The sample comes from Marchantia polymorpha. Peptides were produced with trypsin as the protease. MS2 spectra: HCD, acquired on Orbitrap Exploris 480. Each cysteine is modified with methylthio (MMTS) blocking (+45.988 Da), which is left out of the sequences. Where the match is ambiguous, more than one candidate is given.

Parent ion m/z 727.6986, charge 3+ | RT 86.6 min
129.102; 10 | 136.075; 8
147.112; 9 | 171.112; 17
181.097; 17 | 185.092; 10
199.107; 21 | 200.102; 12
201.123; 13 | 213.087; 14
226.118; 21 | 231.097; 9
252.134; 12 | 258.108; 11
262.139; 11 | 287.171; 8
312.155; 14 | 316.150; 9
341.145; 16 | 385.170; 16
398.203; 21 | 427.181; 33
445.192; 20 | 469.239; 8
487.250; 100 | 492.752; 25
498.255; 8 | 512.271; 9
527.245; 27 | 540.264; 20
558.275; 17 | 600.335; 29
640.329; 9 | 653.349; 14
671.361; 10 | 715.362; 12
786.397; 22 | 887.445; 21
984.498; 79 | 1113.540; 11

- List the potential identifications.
  ETVDILPTAQEPTADLPQDK
Certainty: almost certain

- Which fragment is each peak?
  487.250 → y4
984.498 → y9
427.181 → b4-H2O
600.335 → y5
527.245 → internal PTAQE
492.752 → y9 2+
786.397 → y7
199.107 → internal PT
887.445 → y8
398.203 → internal PTAQ
226.118 → internal PQ
445.192 → b4
540.264 → b5-H2O
171.112 → internal PT-CO
181.097 → internal PT-H2O
558.275 → b5
385.170 → internal PTAD
341.145 → internal PQD
213.087 → b2-H2O
312.155 → b3-H2O
653.349 → b6-H2O
201.123 → internal TV
200.102 → internal AQ
715.362 → y6
258.108 → internal QE
1113.540 → y10
262.139 → y2
671.361 → b6
129.102 → y1-H2O
231.097 → b2
316.150 → internal TVD
147.112 → y1
469.239 → y4-H2O
498.255 → internal PTADL

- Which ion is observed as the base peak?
  The peak at m/z 487.250 is assigned to y4, which represents the last 4 residues (PQDK), charge 1+.

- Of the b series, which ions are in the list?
  b2, b4, b5 and b6.